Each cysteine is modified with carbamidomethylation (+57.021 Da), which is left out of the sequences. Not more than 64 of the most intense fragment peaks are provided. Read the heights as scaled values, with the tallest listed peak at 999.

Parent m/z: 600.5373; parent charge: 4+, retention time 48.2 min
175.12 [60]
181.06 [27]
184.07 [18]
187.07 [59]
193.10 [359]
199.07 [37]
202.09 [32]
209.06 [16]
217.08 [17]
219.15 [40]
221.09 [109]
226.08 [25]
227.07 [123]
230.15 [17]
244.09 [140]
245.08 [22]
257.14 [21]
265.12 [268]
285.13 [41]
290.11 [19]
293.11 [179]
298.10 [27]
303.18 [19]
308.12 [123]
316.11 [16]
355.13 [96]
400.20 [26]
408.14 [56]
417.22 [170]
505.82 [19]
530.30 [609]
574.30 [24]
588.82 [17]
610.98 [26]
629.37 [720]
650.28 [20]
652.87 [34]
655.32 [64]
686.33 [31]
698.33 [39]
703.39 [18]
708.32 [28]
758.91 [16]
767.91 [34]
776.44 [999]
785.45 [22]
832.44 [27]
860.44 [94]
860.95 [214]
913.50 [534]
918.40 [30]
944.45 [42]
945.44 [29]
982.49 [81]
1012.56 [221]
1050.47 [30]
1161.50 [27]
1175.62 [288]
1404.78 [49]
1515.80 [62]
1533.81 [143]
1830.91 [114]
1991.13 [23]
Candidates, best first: {"SGYEDQGEETKYVHFVLNQR": "firm"}
Elemental formula: C105H155N29O36
Theoretical neutral mass: 2398.1190 Da
Explained intensity: 83%
Backbone bonds with an ion: 13 of 19
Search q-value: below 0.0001
From protein: 3-phytase (SMACR_02975, A0A8S8ZYR7)
Taxon: Sordaria macrospora
Order not shown by the fragments: S1-Y3, E4-Q6, G7-E8, T10-K11
Annotated peaks:
175.12: y1
303.18: y2
417.22: y3
530.30: y4
629.37: y5
776.44: y6
913.50: y7
1012.56: y8
1175.62: y9
1404.78: y11
1533.81: y12
860.44: y14 2+
308.12: b3
400.20: y3-NH3
257.14: y4-NH3 2+
1515.80: y12-H2O
1830.91: y15-NH3
290.11: b3-H2O
187.07: internal GE
193.10: internal GY-CO
217.08: internal ED-CO
221.09: internal GY
227.07: internal ED-H2O
230.15: internal TK
244.09: internal DQ
245.08: internal ED
265.12: internal YE-CO
285.13: internal HF
293.11: internal YE
298.10: internal GEE-H2O
316.11: internal GEE
408.14: internal YED

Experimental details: Derived from Sordaria macrospora. The sample: strain: R19027 (wild type); genotype: wild type; genome: PRJNA391581; material: mycelium; time: 7 days; medium: BMM liquid medium; method: trypsin digestion, pH 8. Proteins were cut into peptides with trypsin.